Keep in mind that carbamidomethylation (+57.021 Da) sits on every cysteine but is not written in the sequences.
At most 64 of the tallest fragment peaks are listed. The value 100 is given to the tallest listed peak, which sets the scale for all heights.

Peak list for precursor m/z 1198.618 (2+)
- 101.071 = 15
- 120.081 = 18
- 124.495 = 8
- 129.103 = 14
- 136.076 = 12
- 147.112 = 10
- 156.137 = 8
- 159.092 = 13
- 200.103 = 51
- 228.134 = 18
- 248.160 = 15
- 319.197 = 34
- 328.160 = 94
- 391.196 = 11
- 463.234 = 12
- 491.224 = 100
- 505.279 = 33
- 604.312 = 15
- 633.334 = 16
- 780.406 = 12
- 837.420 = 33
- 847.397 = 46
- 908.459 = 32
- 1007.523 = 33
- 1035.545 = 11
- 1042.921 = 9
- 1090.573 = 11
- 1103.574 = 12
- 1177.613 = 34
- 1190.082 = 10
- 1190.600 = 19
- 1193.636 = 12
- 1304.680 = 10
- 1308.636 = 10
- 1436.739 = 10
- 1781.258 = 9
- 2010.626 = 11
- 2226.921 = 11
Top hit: [+43.0058]-GVQYLNEIKDSVVAGFQWATK
Probability: 90%
Modified residues: carbamylation on the N-terminus
Intensity explained: 82%
Backbone bonds with an ion: 17 of 20
From protein: Elongation factor 2 (EEF2, P13639)
Organism: Homo sapiens
Neutral mass: 2395.221 Da
Annotated peaks: 101.07 immonium Q | 120.08 immonium F | 129.10 y1-H2O | 136.08 immonium Y | 147.11 y1 | 159.09 immonium W | 200.10 b2 | 228.13 int. VQ | 248.16 y2 | 319.20 y3 | 328.16 b3 | 391.20 int. VQY | 491.22 b4 | 505.28 y4 | 604.31 b5 | 633.33 y5 | 780.41 y6 | 837.42 y7 | 847.40 b7 | 908.46 y8 | 1007.52 y9 | 1090.57 y19-NH3^2 | 1190.08 prec-NH3^2 | 1193.64 y11 | 1308.64 y12 | 1436.74 y13

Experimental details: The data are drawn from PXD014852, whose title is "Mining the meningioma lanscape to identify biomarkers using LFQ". Sample organism: Homo sapiens. Sample details: material: brain tumor tissue; clinical group: meningioma. Proteins were proteolysed with trypsin. Fragmentation by HCD; spectra measured on Q Exactive.